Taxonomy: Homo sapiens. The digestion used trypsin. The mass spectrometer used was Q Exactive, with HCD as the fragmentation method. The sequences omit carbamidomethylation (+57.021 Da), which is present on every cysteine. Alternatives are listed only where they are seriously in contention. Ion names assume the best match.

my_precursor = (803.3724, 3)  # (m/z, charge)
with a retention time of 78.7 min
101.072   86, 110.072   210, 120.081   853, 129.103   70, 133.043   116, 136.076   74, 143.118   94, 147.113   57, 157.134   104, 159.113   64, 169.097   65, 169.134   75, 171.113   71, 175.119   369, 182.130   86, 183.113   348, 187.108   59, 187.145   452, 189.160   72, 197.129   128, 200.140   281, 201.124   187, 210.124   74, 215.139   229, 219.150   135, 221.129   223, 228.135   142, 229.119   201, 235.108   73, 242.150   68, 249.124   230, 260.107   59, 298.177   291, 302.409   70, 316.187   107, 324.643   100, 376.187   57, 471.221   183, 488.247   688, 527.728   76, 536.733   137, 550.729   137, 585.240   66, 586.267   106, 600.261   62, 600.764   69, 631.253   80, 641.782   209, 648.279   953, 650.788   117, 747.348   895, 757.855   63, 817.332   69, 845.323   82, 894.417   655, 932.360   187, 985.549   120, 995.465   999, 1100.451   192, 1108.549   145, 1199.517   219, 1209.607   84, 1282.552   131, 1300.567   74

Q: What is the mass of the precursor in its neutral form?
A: 2407.095 Da, where the mass equals 3 times (m/z − 1.00728).

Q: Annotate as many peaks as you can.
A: 110.072 H immonium, 120.081 F immonium, 133.043 C(cam) immonium, 143.118 internal AV-28, 169.097 internal PA, 171.113 internal AV, 175.119 y1, 187.145 internal TI-28, 197.129 internal TI-18, 201.124 a2, 215.139 internal TI, 221.129 internal TF-28, 229.119 b2, 249.124 internal TF, 260.107 internal VC, 298.177 internal TIT-18, 316.187 internal TIT, 324.643 y5^2, 376.187 b3, 471.221 y4-17, 488.247 y4, 550.729 b10^2, 600.261 b11^2, 600.764 b11^2 13C, 631.253 y5-17, 641.782 b12-18^2, 648.279 y5, 650.788 b12^2, 747.348 y6, 757.855 b14^2, 817.332 a7, 845.323 b7, 894.417 y7, 932.360 b8, 995.465 y8, 1100.451 b10, 1108.549 y9, 1199.517 b11, 1209.607 y10, 1282.552 b12-18, 1300.567 b12

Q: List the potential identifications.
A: LDFCDGHSPAVTITFVCPSER
P(correct): 99%